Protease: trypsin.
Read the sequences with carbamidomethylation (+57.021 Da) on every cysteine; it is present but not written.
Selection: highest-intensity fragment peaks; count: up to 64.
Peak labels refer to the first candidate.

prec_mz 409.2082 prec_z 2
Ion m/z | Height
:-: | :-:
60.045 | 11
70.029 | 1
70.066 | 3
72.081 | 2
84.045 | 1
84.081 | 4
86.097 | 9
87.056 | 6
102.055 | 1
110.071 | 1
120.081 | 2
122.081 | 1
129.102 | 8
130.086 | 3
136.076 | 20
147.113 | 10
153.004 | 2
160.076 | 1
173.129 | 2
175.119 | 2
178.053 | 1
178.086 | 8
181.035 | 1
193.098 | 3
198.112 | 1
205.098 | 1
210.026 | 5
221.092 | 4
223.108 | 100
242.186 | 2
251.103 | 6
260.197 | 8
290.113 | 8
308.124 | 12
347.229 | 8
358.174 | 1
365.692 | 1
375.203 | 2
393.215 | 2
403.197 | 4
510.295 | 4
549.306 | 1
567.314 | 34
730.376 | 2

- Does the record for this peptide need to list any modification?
  No, none to report.

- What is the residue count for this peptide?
  Peptide length = 7 residues.

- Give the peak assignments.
  147.113 -> y1 +K, 260.197 -> y2 +L, 347.229 -> y3 +S, 510.295 -> y4 +Y, 567.314 -> y5 +G, 730.376 -> y6 +Y, 365.692 -> y6++, 251.103 -> b2 +SY, 308.124 -> b3 +G, 129.102 -> y1-H2O, 130.086 -> y1-NH3, 242.186 -> y2-H2O, 549.306 -> y5-H2O, 290.113 -> b3-H2O, 60.045 -> a1, 223.108 -> a2, 193.098 -> internal-YG-CO, 221.092 -> internal-YG, 84.081 -> K-NH3 immonium, 86.097 -> L/I immonium, 136.076 -> Y immonium

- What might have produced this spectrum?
  SYGYSLK
Chance of being right: 0.99

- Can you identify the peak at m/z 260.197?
  Assignment for m/z 260.197: y2, i.e. the last 2 residues (LK), charge 1+.

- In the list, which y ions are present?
  y1, y2, y3, y4, y5 and y6.

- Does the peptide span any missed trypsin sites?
  Missed cleavages: none.